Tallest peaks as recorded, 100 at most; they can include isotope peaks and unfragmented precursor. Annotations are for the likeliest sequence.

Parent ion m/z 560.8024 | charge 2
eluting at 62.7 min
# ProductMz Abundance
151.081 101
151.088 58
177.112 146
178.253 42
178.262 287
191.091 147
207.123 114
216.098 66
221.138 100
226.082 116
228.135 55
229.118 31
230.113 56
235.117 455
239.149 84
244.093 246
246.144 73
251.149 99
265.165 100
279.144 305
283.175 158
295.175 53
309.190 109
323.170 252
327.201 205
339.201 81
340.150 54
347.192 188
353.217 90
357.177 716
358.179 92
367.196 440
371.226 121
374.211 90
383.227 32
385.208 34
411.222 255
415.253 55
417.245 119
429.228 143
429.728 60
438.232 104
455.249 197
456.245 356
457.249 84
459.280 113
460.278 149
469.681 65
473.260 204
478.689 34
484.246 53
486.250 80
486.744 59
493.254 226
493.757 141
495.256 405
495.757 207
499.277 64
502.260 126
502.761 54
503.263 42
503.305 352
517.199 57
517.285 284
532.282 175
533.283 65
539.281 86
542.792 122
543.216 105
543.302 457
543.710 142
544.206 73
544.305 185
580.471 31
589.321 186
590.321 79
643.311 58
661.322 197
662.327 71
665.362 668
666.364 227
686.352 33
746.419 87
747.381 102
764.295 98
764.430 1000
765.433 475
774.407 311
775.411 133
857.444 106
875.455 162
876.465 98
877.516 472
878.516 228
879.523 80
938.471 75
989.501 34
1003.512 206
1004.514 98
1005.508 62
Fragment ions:
* 216.098 = a2
* 226.082 = b2-H2O
* 244.093 = b2
* 340.150 = b3-NH3
* 357.177 = b3
* 358.179 = b3 13C
* 417.245 = y3
* 438.232 = b4-H2O
* 456.245 = b4
* 457.249 = b4 13C
* 486.250 = b8-H2O++
* 486.744 = b8-NH3++
* 495.256 = b8++
* 495.757 = b8++ 13C
* 539.281 = b5-H2O
* 665.362 = y5
* 666.364 = y5 13C
* 686.352 = b6-H2O
* 746.419 = y6-H2O
* 764.430 = y6
* 765.433 = y6 13C
* 877.516 = y7
* 878.516 = y7 13C
* 879.523 = y7 13C2
* 989.501 = b8
Suggested sequence: NEIVTFERL (confident, 99%)
Mods: none
Elemental formula: C50H81N13O16
Calculated monoisotopic mass: 1119.5924 Da
Precursor mass error: -1.9 ppm
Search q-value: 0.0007
Order not shown by the fragments: N1-E2, T5-F6, E7-R8

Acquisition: The analysed material came from Homo sapiens. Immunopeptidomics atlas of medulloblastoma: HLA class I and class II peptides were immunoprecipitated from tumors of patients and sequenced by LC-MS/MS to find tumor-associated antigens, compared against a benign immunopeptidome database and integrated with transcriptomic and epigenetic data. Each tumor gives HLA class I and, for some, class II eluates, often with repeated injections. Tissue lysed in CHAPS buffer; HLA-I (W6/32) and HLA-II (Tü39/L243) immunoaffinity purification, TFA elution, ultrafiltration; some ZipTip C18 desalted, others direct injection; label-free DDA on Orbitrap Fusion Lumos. Conditions of this sample: material: brain tumor tissue; clinical group: medulloblastoma; extract: HLA class I immunoprecipitation (W6/32). The analysis was done without digesting the sample with a protease. Tandem mass spectra were obtained on Orbitrap Fusion Lumos by means of CID fragmentation.